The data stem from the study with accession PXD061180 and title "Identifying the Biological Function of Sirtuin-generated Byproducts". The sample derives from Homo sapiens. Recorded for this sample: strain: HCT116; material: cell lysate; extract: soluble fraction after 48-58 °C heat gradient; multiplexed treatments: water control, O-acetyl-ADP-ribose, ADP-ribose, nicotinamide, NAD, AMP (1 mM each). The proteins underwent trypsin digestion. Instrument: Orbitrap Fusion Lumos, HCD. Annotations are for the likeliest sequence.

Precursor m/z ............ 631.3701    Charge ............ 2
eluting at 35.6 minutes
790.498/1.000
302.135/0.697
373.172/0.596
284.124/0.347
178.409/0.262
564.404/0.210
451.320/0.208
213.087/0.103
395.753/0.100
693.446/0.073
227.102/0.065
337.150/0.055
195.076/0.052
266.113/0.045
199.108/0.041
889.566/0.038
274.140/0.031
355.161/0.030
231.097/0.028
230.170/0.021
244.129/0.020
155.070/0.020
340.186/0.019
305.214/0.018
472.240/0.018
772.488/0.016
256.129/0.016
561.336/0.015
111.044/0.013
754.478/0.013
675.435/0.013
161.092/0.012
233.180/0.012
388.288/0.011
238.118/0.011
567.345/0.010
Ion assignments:
ion	m/z
y4	790.498
b3	302.135
b4	373.172
b3-H2O	284.124
y2	564.404
y1	451.320
b2-H2O	213.087
y4++	395.753
y3	693.446
internal PE	227.102
internal PE-CO	199.108
y5	889.566
a3	274.140
b4-H2O	355.161
b2	231.097
internal TAA	244.129
internal PEL	340.186
whole tag	305.214
b5	472.240
y4-H2O	772.488
y3-H2O	675.435
Potential peptides:
1. [Acetyl]-STAAVPELK[TMTpro] [99%]
Modified residues: acetylation on the N-terminus and a TMTpro tag on K9 | Mass error: +0.5 ppm | Matched intensity: 87% | Backbone bonds with an ion: 7 of 8 | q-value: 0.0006 | Taxon: Homo sapiens | Order taken from the database: S1-T2